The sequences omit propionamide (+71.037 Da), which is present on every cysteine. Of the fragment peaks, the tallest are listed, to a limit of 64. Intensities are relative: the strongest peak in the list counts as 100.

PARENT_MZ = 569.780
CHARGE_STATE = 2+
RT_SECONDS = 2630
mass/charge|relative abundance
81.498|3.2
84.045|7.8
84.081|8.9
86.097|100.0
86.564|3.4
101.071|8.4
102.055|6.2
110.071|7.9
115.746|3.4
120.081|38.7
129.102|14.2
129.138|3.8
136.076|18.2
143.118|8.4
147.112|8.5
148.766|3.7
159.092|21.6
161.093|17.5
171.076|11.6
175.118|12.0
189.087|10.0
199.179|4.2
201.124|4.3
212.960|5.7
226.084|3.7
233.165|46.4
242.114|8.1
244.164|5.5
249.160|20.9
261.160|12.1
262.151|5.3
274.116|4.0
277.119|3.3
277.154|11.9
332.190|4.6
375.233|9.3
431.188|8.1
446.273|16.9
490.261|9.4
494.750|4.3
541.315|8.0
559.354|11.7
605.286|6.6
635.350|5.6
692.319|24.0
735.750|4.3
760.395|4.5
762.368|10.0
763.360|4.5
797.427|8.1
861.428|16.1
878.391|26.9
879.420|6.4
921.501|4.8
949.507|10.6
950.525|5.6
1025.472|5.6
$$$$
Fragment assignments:
- Q-NH3 immonium, 84.045
- K-NH3 immonium, 84.081
- L/I immonium, 86.097
- Q immonium, 101.071
- F immonium, 120.081
- y1-H2O, 129.102
- y1, 147.112
- W immonium, 159.092
- a2, 233.165
- b2, 261.160
- int(WS), 274.116
- y3, 332.190
- y8-NH3²⁺, 431.188
- y5, 490.261
- y6, 605.286
- y7, 692.319
- y8, 878.391
- y9, 1025.472
Candidate: IFWSDGTQGK (99%)
Molecular formula: C52H75N13O16
Calculated mass: 1137.5455 Da
Backbone bonds with an ion: 7 of 9
Organism: Bos taurus
Neutral mass: 1137.545 Da

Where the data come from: Source organism: Bos taurus. Recorded for this sample: strain: German Holstein; material: kidney cortex and medulla; medium: total mixed ration, 15% crude protein. Proteins were subjected to digestion with trypsin. MS/MS acquired on Q Exactive HF.